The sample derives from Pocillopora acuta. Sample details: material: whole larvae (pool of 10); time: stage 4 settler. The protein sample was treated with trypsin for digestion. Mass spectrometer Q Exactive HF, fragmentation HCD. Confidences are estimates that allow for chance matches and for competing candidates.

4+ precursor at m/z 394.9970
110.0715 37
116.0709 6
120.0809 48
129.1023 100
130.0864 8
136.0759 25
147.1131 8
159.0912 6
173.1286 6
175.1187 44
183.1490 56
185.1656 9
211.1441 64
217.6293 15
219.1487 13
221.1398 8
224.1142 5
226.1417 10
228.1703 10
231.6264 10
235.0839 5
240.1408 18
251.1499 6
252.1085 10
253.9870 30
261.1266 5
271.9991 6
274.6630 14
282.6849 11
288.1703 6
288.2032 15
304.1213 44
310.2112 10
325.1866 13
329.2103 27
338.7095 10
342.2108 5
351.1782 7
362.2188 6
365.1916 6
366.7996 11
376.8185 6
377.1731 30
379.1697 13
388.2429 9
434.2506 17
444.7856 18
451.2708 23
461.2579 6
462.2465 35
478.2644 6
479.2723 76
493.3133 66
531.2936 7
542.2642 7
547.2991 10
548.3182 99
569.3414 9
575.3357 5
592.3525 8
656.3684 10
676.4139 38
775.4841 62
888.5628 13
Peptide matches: {"KVNHLPLVKPYLR": 0.99}
Explained intensity: 62%; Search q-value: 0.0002; Stretches of unproven order: K1-V2
Peaks accounted for:
110.0715  imm. H
136.0759  imm. Y
175.1187  y_1
211.1441  b_2-17
224.1142  internal-NH-28
226.1417  y_5^3
228.1703  b_2
231.6264  b_4-17^2
240.1408  b_4^2
251.1499  internal-HL
252.1085  internal-NH
274.6630  y_4^2
288.1703  b_5-17^2
288.2032  y_2
310.2112  internal-PLV
325.1866  b_3-17
329.2103  y_8^3
338.7095  y_5^2
342.2108  b_3
351.1782  internal-VNH
365.1916  internal-NHL
388.2429  y_6^2
444.7856  y_7^2
451.2708  y_3
461.2579  b_4-18
462.2465  b_4-17
479.2723  b_4
493.3133  y_8^2
531.2936  y_4-17
548.3182  y_4
575.3357  b_5-17
592.3525  b_5
676.4139  y_5
775.4841  y_6
888.5628  y_7